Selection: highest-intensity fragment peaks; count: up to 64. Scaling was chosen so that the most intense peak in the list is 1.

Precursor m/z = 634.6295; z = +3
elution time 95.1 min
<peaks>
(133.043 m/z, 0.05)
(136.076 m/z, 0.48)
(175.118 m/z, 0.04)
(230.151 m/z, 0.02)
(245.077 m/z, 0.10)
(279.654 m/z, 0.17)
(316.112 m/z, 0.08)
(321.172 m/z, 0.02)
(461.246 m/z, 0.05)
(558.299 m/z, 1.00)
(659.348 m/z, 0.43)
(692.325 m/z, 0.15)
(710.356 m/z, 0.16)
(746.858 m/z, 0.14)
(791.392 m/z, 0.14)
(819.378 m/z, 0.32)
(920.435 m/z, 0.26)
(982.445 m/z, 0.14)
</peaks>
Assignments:
| m/z | ion |
|---|---|
| 133.04 | immonium C(cam) |
| 136.08 | immonium Y |
| 175.12 | y1 |
| 230.15 | b2 |
| 245.08 | DE internal |
| 279.65 | y5^2 |
| 316.11 | DEA internal |
| 321.17 | y6-H2O^2 |
| 461.25 | y4 |
| 558.30 | y5 |
| 659.35 | y6 |
| 692.33 | b6 |
| 791.39 | b7 |
| 819.38 | y7 |
| 920.44 | b8 |
| 982.45 | y8 |
Suggested sequence: TKFDEAVEYC[Carbamidomethyl]TPNTAR
Probability correct: 0.99
Elemental formula: C81H124N22O29S
Matched intensity: 92%
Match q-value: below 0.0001
Source protein: Tetratricopeptide repeat protein (PP_1787, Q88LY9)
Organism: Pseudomonas putida
Observed mass: 1900.867 Da

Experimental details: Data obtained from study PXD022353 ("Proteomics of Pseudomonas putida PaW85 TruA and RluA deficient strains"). Species: Pseudomonas putida KT2440. Conditions of this sample: strain: PaW85 (KT2440 isogenic); material: whole cells; genotype: wild type; medium: M9 glucose + casamino acids; time: mid-log phase. Peptides were generated by digestion with trypsin. Tandem mass spectra were obtained on LTQ Orbitrap XL.